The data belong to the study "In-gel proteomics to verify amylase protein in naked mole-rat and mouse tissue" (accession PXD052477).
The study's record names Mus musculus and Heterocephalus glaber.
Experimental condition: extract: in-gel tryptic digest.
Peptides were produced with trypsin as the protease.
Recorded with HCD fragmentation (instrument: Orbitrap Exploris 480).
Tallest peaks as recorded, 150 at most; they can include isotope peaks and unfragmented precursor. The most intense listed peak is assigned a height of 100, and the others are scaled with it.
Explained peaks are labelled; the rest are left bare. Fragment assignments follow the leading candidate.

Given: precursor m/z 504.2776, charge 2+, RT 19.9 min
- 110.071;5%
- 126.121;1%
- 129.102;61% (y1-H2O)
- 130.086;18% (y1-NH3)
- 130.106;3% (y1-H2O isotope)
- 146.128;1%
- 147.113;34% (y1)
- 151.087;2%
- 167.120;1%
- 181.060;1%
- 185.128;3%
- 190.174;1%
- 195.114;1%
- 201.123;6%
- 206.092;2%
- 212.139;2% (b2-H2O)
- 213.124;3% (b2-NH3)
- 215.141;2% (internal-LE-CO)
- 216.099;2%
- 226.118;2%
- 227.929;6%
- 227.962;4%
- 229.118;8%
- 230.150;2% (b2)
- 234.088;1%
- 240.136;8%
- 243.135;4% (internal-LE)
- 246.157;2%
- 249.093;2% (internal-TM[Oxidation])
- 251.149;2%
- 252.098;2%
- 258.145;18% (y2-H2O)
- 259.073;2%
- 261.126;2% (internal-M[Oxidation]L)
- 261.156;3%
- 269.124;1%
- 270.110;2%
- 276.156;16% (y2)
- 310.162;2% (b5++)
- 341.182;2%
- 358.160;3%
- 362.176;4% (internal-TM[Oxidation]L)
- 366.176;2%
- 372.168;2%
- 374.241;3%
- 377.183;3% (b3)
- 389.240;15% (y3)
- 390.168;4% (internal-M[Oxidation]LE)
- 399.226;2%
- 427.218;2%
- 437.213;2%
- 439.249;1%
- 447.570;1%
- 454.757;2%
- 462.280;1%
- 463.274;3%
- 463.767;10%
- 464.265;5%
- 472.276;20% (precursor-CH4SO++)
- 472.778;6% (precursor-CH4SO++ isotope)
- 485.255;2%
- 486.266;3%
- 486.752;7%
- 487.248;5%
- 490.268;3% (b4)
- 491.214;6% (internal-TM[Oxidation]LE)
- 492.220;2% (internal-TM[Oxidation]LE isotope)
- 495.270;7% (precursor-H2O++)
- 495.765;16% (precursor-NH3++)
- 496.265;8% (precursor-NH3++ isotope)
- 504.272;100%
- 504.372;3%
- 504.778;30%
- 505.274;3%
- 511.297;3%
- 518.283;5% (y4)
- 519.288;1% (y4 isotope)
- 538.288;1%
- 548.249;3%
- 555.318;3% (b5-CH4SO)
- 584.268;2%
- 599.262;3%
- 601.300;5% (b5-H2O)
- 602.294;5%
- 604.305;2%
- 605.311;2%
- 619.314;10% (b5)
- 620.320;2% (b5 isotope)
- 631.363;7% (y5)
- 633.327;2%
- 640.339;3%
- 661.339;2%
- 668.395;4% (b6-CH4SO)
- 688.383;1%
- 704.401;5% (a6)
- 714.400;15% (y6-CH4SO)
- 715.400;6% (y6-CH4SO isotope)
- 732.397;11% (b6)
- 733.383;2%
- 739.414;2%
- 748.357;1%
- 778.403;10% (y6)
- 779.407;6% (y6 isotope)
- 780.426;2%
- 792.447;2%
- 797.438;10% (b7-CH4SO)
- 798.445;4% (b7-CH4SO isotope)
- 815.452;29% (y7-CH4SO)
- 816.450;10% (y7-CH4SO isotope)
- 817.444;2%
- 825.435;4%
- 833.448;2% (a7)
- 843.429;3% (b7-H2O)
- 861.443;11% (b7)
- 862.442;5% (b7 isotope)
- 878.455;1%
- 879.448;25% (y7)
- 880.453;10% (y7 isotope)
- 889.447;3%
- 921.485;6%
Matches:
  KTM[Oxidation]LELEK | high
Mods: oxidation on M3 | Molecular formula: C43H78N10O15S | Error: +3.7 ppm | Matched intensity: 59% | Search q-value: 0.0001 | Residues whose order the peaks leave open: none